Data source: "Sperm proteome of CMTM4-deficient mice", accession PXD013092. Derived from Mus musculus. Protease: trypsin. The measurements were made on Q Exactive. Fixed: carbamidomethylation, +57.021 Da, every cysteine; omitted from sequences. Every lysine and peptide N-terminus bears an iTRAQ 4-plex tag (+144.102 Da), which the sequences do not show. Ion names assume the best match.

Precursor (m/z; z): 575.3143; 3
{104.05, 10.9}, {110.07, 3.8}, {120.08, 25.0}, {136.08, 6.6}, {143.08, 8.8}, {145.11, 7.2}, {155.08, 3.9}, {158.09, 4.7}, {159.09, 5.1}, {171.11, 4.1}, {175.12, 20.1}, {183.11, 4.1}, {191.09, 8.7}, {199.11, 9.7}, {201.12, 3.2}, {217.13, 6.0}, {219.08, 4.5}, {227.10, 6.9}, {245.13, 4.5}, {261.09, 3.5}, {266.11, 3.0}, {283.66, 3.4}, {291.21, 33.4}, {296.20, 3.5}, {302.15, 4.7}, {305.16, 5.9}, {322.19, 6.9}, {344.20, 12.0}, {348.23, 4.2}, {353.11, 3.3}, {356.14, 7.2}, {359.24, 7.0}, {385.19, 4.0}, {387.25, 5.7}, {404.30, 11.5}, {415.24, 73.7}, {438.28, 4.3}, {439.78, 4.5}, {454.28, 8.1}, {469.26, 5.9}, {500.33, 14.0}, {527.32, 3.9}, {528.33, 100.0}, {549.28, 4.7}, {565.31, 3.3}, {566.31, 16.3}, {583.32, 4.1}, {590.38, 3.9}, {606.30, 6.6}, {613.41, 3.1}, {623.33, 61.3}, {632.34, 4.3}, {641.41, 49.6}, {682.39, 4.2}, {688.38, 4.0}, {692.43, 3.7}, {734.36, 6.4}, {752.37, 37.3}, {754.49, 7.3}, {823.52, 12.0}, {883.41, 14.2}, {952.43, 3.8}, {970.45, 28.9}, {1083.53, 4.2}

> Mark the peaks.
104.05 -> immonium M | 120.08 -> immonium F | 145.11 -> cleaved tag | 155.08 -> int(GP) | 158.09 -> y1-NH3 | 175.12 -> y1 | 183.11 -> int(LS-H2O) | 191.09 -> int(SM-CO) | 201.12 -> int(LS) | 217.13 -> int(PF-CO) | 219.08 -> int(SM) | 245.13 -> int(PF) | 261.09 -> int(ME) | 283.66 -> y4 2+ | 302.15 -> int(GPF) | 305.16 -> y2-NH3 | 322.19 -> y2 | 344.20 -> b2 | 387.25 -> a3 | 415.24 -> b3 | 469.26 -> y3 | 500.33 -> a4 | 528.33 -> b4 | 549.28 -> y4-NH3 | 566.31 -> y4 | 606.30 -> y5-NH3 | 613.41 -> a5 | 623.33 -> y5 | 641.41 -> b5 | 734.36 -> y6-H2O | 752.37 -> y6 | 754.49 -> b6 | 823.52 -> b7-H2O | 883.41 -> y7 | 952.43 -> y8-H2O | 970.45 -> y8 | 1083.53 -> y9

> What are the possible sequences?
* AQALLLSMEGPFFR: high

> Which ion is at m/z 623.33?
Identity of m/z 623.33: y5 - the last 5 residues (GPFFR), charge 1+.